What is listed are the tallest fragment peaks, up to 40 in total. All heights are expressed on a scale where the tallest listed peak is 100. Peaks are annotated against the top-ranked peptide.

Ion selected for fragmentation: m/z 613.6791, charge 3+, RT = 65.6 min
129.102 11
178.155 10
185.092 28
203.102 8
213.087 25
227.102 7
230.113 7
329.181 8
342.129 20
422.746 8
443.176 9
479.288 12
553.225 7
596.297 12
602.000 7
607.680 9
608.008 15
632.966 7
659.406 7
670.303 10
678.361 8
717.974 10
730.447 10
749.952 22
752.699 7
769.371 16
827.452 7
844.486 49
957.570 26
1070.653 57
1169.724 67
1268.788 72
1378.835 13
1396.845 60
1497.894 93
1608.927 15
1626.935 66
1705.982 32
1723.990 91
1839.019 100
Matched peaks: 659.406 (y(6)), 730.447 (y(7)), 844.486 (y(8)), 422.746 (y(8)++), 957.570 (y(9)), 479.288 (y(9)++), 1070.653 (y(10)), 1169.724 (y(11)), 1268.788 (y(12)), 1396.845 (y(13)), 1497.894 (y(14)), 1626.935 (y(15)), 1723.990 (y(16)), 213.087 (b(2)), 342.129 (b(3)), 443.176 (b(4)), 670.303 (b(6)), 769.371 (b(7)), 129.102 (y(1)-H2O), 1378.835 (y(13)-H2O), 1608.927 (y(15)-H2O), 1705.982 (y(16)-H2O), 553.225 (b(5)-H2O), 185.092 (a(2)), 608.008 (parent-NH3+++), 1839.019 (parent), 227.102 (int. PE), 230.113 (int. TQ), 329.181 (int. TQV)
Best hit: DPETQVVLINAVKDVAK
Conf.: 99%
Alternatives: none
Calculated mass: 1838.0149 Da
Mass error: +0.3 ppm
Bonds covered: 11 of 16
Protein: Talin 1 (TLN1, A0AAA9RW41)
Location: 2090-2106
Taxon: Bos taurus
Order not shown by the fragments: V12-K17

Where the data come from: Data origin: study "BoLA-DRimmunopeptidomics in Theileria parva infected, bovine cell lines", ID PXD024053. This sample is of Bos taurus origin. No enzymatic digestion preceded the measurement of these peptides.